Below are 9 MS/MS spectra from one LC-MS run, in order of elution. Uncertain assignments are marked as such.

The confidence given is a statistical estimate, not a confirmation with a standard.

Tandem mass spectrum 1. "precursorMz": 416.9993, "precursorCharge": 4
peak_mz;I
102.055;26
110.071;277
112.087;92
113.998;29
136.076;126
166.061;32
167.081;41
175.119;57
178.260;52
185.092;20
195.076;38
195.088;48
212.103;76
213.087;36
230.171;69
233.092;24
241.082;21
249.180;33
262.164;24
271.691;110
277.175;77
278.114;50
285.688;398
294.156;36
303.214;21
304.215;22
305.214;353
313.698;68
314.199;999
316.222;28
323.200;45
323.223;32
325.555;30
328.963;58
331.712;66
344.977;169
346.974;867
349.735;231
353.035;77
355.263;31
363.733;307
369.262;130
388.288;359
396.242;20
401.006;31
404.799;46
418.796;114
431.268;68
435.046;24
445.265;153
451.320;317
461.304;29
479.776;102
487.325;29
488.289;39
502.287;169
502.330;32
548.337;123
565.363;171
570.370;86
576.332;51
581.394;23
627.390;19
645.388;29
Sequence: [TMTpro]-KHGVYNPNK[TMTpro], 75% / K[TMTpro]HGVYNPNK[TMTpro], 15%
Assignments under the best match: immonium H 110.071, immonium Y 136.076, internal HG 195.088, internal NP 212.103, b2-NH3^2+ 277.175, internal YN 278.114, b2^2+ 285.688, internal HGV 294.156, intact tag 305.214, b3^2+ 314.199, y3-NH3^2+ 323.200, y3^2+ 331.712, b4^2+ 363.733, b5^2+ 445.265, y1 451.320, b6^2+ 502.287, y2-NH3 548.337, y2 565.363, b2 570.370, b3 627.390, y3-NH3 645.388

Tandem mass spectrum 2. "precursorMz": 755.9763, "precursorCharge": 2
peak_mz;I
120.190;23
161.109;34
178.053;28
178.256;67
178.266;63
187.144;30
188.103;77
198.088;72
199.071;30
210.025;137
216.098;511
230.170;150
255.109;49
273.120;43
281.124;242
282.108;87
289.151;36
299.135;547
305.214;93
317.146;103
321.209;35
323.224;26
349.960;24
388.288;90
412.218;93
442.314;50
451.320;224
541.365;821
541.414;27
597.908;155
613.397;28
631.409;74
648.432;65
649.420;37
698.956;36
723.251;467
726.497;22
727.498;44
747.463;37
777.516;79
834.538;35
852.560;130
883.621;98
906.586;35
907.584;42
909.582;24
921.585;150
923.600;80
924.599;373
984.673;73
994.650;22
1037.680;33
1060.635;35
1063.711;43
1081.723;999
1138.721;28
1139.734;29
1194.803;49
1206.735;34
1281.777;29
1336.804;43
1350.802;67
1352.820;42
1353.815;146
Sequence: NTTIPTK[TMTpro]K[TMTpro], 99%
Mods: a TMTpro tag on K7 and a TMTpro tag on K8
Assignments: a2 188.103, b2-H2O 198.088, b2-NH3 199.071, b2 216.098, a3 289.151, b3-H2O 299.135, intact tag 305.214, b3 317.146, b4-H2O 412.218, y1 451.320, y4^2+ 541.365, y5^2+ 597.908, internal PTK[TMTpro]-H2O 613.397, internal PTK[TMTpro] 631.409, y6^2+ 648.432, y7^2+ 698.956, parent-NH3^2+ 747.463, y2 883.621, y3 984.673, b7 1060.635, y4-H2O 1063.711, y4 1081.723, y5 1194.803

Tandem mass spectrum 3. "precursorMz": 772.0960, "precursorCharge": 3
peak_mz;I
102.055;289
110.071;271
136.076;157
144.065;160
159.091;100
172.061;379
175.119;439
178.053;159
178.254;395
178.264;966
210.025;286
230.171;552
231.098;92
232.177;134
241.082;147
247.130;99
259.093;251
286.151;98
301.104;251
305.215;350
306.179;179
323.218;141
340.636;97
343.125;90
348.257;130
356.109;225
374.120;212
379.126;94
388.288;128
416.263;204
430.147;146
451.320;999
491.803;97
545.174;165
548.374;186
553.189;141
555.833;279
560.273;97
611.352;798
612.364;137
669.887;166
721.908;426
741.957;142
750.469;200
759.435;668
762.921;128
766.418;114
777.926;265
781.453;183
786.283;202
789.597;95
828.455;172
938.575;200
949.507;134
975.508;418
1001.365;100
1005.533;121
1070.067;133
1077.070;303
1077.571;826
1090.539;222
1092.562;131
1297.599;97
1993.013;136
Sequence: [TMTpro]-GK[TMTpro]GMQIDTDTLEIQR selected as M+1, 99%
Mods: a TMTpro tag on the N-terminus and a TMTpro tag on K2
Assignments: immonium E 102.055, y1 175.119, y2-NH3 286.151, intact tag 305.215, y3 416.263, b4^2+ 491.803, b5^2+ 555.833, b7^2+ 669.887, y6 759.435, b9^2+ 777.926, b10^2+ 828.455, b12^2+ 949.507, y8 975.508, y9 1090.539

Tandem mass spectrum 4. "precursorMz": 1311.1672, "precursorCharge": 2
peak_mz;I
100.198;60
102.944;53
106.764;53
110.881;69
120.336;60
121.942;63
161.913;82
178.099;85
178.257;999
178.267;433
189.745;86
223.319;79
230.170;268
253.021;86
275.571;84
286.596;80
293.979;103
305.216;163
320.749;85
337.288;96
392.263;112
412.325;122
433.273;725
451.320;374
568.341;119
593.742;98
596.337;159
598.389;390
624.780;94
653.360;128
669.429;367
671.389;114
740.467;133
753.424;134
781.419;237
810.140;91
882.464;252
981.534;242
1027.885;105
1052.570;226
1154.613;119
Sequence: [TMTpro]-QYGQTVATYESC[Carbamidomethyl]STAAFK[TMTpro] selected as M+1, 99%
Mods: a TMTpro tag on the N-terminus, carbamidomethylation on C12 and a TMTpro tag on K18
Assignments: intact tag 305.216, b1 433.273, y1 451.320, a2 568.341, b2 596.337, y2 598.389, b3 653.360, y3 669.429, y4 740.467, a4 753.424, b4 781.419, b5 882.464, b6 981.534, b7 1052.570

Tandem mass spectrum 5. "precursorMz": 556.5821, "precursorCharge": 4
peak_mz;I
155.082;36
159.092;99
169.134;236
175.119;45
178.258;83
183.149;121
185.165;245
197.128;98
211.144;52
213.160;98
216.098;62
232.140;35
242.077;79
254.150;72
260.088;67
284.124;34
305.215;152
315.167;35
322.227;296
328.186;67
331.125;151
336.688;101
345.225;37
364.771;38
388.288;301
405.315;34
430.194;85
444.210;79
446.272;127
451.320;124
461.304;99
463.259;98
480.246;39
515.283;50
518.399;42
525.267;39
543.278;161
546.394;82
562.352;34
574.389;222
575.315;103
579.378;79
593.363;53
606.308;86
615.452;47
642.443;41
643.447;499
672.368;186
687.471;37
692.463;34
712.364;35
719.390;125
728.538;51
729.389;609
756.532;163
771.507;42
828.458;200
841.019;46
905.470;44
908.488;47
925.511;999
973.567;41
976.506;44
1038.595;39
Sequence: VLDSGAPIK[TMTpro]IPVGPETLGR, 99%
Mods: a TMTpro tag on K9
Assignments: internal GP 155.082, internal PV-CO 169.134, y1 175.119, internal PI-CO 183.149, a2 185.165, internal PV 197.128, internal PI 211.144, b2 213.160, internal SGA 216.098, y2 232.140, internal DSG-H2O 242.077, internal PVG 254.150, internal DSG 260.088, internal GPE 284.124, intact tag 305.215, b3 328.186, internal DSGA 331.125, y6^2+ 336.688, y3 345.225, y4 446.272, y9^2+ 463.259, internal PVGPE 480.246, a6 515.283, internal IK[TMTpro]-CO 518.399, b6-H2O 525.267, b6 543.278, internal IK[TMTpro] 546.394, y5 575.315, b9^2+ 593.363, internal PIK[TMTpro] 643.447, y6 672.368, y7-NH3 712.364, y7 729.389, internal PIK[TMTpro]I 756.532, y8 828.458, y13^2+ 841.019, y9-NH3 908.488, y9 925.511, y10 1038.595

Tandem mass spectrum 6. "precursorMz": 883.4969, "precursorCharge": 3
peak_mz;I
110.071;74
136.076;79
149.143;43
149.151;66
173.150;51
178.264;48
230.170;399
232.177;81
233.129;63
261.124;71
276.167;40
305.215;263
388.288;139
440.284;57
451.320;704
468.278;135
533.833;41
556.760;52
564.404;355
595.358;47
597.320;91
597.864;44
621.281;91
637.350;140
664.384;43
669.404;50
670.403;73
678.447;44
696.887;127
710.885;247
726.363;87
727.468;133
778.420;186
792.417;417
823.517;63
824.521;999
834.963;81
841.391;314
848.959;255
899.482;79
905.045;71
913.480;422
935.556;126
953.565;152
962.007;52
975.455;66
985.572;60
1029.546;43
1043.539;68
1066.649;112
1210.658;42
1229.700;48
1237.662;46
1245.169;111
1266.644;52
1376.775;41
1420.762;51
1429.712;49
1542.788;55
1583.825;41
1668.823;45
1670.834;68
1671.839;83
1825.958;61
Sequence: unidentified

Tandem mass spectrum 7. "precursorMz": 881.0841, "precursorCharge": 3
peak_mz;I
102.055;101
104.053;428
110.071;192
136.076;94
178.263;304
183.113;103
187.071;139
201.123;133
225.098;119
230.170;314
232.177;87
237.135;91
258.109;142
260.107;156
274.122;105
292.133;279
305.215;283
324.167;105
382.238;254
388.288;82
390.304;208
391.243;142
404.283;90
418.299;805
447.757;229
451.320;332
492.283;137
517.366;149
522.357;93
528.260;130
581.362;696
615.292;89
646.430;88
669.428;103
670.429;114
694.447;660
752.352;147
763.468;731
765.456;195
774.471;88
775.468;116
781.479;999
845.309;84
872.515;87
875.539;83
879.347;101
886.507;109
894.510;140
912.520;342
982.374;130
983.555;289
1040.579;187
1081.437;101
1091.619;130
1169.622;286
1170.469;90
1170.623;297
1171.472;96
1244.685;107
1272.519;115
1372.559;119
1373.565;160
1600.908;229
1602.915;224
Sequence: [TMTpro]-LYLSMAGEVTTC[Carbamidomethyl]EEHSHVC[Carbamidomethyl]L selected as M+1, 99%
Mods: a TMTpro tag on the N-terminus, carbamidomethylation on C12 and carbamidomethylation on C19
Assignments: immonium E 102.055, immonium M 104.053, immonium H 110.071, immonium Y 136.076, internal LS-H2O 183.113, internal GE 187.071, internal LS 201.123, internal HS 225.098, internal HV 237.135, internal AGE 258.109, internal VC[Carbamidomethyl] 260.107, y2-H2O 274.122, y2 292.133, intact tag 305.215, internal SHV 324.167, a1 390.304, b1 418.299, y4 528.260, b2 581.362, y5 615.292, b3 694.447, y6 752.352, b4-H2O 763.468, b4 781.479, b5-H2O 894.510, b5 912.520, b6 983.555, b7 1040.579, b8 1169.622, y9 1170.469, b8 M+1 1170.623, y9 M+1 1171.472, y11 1372.559, y11 M+1 1373.565

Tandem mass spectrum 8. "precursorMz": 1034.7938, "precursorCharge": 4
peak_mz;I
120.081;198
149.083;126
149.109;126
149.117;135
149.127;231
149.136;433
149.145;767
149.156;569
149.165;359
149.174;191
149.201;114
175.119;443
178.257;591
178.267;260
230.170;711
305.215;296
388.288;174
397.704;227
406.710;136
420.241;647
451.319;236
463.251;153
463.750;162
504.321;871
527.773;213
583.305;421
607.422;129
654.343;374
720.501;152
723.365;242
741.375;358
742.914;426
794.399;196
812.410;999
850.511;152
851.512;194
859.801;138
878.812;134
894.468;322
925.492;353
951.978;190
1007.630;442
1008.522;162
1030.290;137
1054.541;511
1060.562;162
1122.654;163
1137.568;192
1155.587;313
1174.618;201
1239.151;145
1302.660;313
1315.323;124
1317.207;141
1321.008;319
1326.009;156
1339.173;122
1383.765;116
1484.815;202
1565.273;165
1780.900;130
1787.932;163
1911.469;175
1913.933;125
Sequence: [TMTpro]-DYASALETFAEGQK[TMTpro]LDSTDTNFDTWIK[TMTpro]R selected as M+1, 99%
Mods: a TMTpro tag on the N-terminus, a TMTpro tag on K14 and a TMTpro tag on K27
Assignments: immonium F 120.081, y1 175.119, intact tag 305.215, b1 420.241, y5^2+ 504.321, b2 583.305, y2 607.422, b3 654.343, y3 720.501, b4-H2O 723.365, b4 741.375, y9^2+ 742.914, b5-H2O 794.399, b5 812.410, y12^2+ 894.468, b6 925.492, y13^2+ 951.978, y5 1007.630, y14^2+ 1008.522, parent-NH3^4+ 1030.290, b7 1054.541, b14^2+ 1060.562, y6 1122.654, b8-H2O 1137.568, b8 1155.587, b16^2+ 1174.618, b9 1302.660, y17^2+ 1317.207, b27^3+ 1321.008, y8 1383.765, y9 1484.815, y12 1787.932

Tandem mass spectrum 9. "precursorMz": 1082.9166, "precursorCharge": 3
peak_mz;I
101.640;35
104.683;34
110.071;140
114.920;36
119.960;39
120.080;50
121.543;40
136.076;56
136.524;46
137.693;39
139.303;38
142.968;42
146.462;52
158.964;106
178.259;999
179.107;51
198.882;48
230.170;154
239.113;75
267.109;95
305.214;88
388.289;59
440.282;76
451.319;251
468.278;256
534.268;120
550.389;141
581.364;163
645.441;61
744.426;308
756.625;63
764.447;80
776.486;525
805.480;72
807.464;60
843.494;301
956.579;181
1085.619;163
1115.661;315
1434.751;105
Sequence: [TMTpro]-YLYVLEFSDYPGIHEPLEPEVK[TMTpro] selected as M+1, 99%
Mods: a TMTpro tag on the N-terminus and a TMTpro tag on K22
Assignments: immonium H 110.071, immonium F 120.080, immonium Y 136.076, internal HE-CO 239.113, internal HE 267.109, intact tag 305.214, a1 440.282, y1 451.319, b1 468.278, internal PGIHE 534.268, y2 550.389, b2 581.364, b3 744.426, y4 776.486, b4 843.494, b5 956.579, b6 1085.619, y7 1115.661, b9 1434.751

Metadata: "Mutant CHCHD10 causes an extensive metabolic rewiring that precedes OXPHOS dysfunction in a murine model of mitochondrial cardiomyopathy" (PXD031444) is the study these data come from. The sample was sourced from Mus musculus. Digestion protease: trypsin. Instrument used: Orbitrap Fusion Lumos. Fragmentation used: HCD.